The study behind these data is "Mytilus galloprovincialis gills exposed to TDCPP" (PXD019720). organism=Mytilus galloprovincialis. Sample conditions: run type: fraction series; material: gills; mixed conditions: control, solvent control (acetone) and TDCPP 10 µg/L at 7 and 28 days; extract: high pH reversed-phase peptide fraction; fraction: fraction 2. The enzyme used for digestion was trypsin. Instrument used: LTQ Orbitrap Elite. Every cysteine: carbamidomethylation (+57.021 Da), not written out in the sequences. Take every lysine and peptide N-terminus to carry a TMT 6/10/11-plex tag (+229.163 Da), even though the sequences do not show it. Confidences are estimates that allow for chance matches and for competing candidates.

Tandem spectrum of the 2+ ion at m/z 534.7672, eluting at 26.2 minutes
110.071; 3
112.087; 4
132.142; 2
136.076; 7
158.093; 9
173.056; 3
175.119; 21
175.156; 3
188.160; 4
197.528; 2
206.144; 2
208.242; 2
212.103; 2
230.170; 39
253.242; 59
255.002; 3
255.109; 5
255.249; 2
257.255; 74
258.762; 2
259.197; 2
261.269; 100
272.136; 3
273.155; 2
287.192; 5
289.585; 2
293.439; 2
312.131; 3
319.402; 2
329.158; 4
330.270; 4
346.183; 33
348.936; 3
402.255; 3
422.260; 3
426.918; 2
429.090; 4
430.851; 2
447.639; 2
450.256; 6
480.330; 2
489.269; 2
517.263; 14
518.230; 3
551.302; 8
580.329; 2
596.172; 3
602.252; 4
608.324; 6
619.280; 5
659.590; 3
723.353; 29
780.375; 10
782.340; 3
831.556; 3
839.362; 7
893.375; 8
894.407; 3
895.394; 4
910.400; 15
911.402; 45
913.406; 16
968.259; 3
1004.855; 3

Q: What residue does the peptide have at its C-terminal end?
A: That is arginine (R).

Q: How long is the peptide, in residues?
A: Residue count: 8.

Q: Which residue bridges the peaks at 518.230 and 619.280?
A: Delta = 101.050; match: threonine (T) (residue mass 101.048).

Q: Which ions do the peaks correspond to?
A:
230.17: whole tag
346.18: y3
723.35: b5
175.12: y1
780.38: b6
158.09: y1-NH3
551.30: b3
136.08: imm. Y
608.32: b4
450.26: b2
287.19: b1
619.28: y6
602.25: y6-NH3
329.16: y3-NH3
112.09: imm. R-NH3
782.34: y7
894.41: b7
422.26: a2
272.14: y2-NH3
518.23: y5
259.20: a1
580.33: a4

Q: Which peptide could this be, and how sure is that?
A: GYTGDGNR
Chance of being right: 0.99
Also possible: none found

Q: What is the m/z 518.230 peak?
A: What appears at m/z 518.230 is y5, namely the last 5 residues (GDGNR), charge 1+.

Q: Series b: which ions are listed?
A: b1, b2, b3, b4, b5, b6 and b7.

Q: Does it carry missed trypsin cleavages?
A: None present.

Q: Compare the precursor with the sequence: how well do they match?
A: Calculated m/z 534.7672 implies an error of 0.0 ppm.